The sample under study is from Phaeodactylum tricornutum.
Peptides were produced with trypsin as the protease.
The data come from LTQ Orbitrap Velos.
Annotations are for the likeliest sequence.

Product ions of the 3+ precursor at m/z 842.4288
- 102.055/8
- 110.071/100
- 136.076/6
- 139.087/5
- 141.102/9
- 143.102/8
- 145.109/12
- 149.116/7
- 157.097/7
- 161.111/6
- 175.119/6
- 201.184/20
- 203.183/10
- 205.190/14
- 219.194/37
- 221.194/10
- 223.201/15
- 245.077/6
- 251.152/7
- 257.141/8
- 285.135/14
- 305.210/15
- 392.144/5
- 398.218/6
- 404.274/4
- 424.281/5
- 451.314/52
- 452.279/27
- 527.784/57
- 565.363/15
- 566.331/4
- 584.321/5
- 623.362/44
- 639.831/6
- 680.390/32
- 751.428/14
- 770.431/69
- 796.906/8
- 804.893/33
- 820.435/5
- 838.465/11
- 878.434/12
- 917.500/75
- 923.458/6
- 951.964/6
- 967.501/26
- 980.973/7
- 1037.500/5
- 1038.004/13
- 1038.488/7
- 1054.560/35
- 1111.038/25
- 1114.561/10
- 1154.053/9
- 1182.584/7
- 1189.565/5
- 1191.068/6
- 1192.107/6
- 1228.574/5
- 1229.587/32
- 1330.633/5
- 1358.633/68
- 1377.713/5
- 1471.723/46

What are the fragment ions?
102.055 [immonium E], 110.071 [immonium H], 245.077 [int DE], 257.141 [int HF-CO], 285.135 [int HF], 305.210 [intact tag], 392.144 [int EFD], 398.218 [int IHF], 424.281 [a1], 451.314 [y1], 452.279 [b1], 527.784 [y6 2+], 565.363 [b2], 584.321 [y7 2+], 623.362 [y3], 639.831 [y8-H2O 2+], 680.390 [b3], 751.428 [b4], 770.431 [y4], 804.893 [b11 2+], 820.435 [b5-H2O], 838.465 [b5], 878.434 [b12 2+], 917.500 [y5], 923.458 [y13 2+], 951.964 [b13 2+], 967.501 [b6], 980.973 [y14 2+], 1037.500 [y15 2+], 1038.004 [b15 2+], 1054.560 [y6], 1114.561 [b7], 1229.587 [b8], 1358.633 [b9], 1471.723 [b10]

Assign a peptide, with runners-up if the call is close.
  [iTRAQ8plex]-FLDASEFDEIHFFGDK[iTRAQ8plex] (very high, 99%)

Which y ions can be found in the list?
y1, y3, y4, y5, y6, y7, y13, y14 and y15.